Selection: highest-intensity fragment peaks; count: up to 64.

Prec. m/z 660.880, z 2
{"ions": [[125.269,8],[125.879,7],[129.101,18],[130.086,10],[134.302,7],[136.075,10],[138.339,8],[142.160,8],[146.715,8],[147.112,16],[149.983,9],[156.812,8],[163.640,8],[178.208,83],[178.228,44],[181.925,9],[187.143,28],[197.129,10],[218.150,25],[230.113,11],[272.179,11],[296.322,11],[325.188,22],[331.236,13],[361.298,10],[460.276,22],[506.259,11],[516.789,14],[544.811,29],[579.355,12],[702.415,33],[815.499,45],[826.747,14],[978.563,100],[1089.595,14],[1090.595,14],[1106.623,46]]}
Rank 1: LTQYLK(+114.04)EIAK
Certainty: 99%
Share of listed intensity explained: 63%; From protein: Ubiquitin-like domain-containing CTD phosphatase 1 (UBLCP1, Q8WVY7); Species: Homo sapiens; Neutral mass: 1319.745 Da
Peak assignments: {"y1": 147.112, "y2": 218.150, "y3": 331.236, "y4": 460.276, "y5": 702.415, "y6": 815.499, "y7": 978.563, "y8": 1106.623, "b4": 506.259, "y1-H2O": 129.101, "y1-NH3": 130.086, "y8-NH3": 1089.595, "y8-H2O++": 544.811, "b2-H2O": 197.129, "b3-H2O": 325.188, "a2": 187.143, "internal TQ": 230.113, "immonium Y": 136.075, "y8-NH3 isotope": 1090.595}

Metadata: Derived from Homo sapiens. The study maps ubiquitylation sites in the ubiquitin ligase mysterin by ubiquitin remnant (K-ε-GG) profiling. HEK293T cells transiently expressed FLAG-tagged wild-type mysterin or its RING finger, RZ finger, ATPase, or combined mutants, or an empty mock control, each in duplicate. enzyme=trypsin. Acquired on Orbitrap Fusion Lumos with HCD.